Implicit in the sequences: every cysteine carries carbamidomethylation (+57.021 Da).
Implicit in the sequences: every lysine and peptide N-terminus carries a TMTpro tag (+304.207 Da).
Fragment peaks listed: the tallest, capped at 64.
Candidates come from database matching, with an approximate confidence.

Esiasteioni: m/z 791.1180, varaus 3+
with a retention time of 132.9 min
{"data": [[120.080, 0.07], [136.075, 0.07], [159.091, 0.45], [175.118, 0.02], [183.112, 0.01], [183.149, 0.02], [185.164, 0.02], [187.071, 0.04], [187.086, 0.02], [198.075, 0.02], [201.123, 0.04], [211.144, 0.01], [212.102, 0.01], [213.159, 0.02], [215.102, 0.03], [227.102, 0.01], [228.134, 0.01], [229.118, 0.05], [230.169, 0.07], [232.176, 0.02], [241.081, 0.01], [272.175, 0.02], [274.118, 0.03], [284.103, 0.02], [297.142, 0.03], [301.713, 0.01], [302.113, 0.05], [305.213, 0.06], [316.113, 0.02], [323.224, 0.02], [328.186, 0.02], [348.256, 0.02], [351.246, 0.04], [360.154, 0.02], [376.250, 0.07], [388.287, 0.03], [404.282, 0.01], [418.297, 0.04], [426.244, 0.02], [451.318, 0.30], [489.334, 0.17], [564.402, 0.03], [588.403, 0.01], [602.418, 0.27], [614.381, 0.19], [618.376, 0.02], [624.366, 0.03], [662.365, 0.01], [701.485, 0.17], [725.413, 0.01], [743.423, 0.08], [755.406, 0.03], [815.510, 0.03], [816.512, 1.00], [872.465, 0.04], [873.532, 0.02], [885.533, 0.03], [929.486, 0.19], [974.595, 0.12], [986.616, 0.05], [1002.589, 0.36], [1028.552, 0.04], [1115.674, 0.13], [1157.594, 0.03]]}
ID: AILVDWLVEVGEEYK - very high, 99%
Mods: only the fixed ones; Elemental formula: C99[13C]14H177N19[15N]4O31; Calculated mass: 2370.3332 Da; Explained intensity: 83%; Precursor neutral mass: 2370.332 Da
Matched peaks:
immonium Y 136.075
immonium W 159.091
internal LV-CO 185.164
internal GE 187.071
internal VE-CO 201.123
internal LV 213.159
internal VD 215.102
internal VE 229.118
internal DW-CO 274.118
internal DW 302.113
intact tag 305.213
internal GEE 316.113
internal LVD 328.186
a1 348.256
b1 376.250
y1 451.318
b2 489.334
b3 602.418
y2 614.381
b4 701.485
y3-H2O 725.413
y3 743.423
b5 816.512
y4 872.465
y5 929.486
a6 974.595
b6 1002.589
y6 1028.552
b7 1115.674
y7 1157.594

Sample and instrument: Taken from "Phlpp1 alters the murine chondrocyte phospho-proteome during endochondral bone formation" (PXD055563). Species of origin: Mus musculus. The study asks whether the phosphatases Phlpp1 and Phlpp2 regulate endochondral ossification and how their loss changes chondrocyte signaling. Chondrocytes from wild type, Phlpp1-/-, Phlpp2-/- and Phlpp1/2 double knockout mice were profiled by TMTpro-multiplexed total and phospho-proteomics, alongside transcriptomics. Experimental condition: material: chondrocytes; extract: total protein (unenriched); fraction: 11. Enzyme used for proteolysis: trypsin. Which instrument? Orbitrap Fusion Lumos.